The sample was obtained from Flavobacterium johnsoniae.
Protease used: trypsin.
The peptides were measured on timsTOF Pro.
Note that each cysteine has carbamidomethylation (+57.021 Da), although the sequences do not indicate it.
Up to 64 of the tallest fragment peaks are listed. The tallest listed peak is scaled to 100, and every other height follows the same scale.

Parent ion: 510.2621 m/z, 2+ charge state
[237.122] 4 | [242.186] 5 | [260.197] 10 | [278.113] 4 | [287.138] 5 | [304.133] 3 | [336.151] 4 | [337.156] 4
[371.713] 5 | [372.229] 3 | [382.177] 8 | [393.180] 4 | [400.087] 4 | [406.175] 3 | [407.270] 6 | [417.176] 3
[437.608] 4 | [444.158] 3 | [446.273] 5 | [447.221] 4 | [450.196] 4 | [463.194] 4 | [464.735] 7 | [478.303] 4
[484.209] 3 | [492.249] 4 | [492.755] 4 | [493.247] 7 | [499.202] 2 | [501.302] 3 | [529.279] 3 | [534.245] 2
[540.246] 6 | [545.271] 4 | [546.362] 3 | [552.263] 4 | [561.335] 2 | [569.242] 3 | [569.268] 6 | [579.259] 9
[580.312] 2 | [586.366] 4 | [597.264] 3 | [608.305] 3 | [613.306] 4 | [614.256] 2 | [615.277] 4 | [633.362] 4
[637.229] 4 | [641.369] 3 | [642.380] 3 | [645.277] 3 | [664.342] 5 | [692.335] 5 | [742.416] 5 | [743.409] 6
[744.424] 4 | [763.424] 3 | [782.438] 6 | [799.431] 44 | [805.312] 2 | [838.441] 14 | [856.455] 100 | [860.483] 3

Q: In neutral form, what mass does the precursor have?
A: Using (m/z − 1.00728) × 2, the mass is 1018.510 Da.

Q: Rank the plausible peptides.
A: YGGTYAFLK
Match confidence: 99%
Also possible: none

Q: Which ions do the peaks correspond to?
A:
242.186	y2-H2O
260.197	y2
278.113	b3
371.713	y6^2+
382.177	int. YAF
393.180	int. GTYA
407.270	y3
478.303	y4
641.369	y5
742.416	y6
799.431	y7
838.441	y8-H2O
856.455	y8

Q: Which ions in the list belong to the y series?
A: y2, y3, y4, y5, y6, y7 and y8.

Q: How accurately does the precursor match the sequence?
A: The expected m/z is 510.2635, making the error -2.7 ppm.

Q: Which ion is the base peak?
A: The identity of the m/z 856.455 peak is y8: the last 8 residues (GGTYAFLK), charge 1+.

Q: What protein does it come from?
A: Methionine-gamma-lyase (SAMN05444388_106131, A0A1M5Q035), residues 109 to 117; the same sequence is also encoded elsewhere (other genes: 1).